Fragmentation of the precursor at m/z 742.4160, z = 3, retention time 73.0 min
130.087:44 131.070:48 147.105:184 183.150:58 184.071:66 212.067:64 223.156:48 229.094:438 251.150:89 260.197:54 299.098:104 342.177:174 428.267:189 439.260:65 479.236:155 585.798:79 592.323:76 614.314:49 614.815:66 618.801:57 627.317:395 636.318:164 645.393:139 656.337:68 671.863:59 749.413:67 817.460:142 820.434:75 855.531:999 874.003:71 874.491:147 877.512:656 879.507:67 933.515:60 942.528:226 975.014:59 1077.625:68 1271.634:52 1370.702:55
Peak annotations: no assignments
Proposed peptide: unassigned
Observed mass: 2224.226 Da

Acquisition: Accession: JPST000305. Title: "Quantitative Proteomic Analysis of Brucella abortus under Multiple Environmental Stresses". Species of origin: Brucella abortus. The protease here was trypsin. MS/MS acquired on Q Exactive.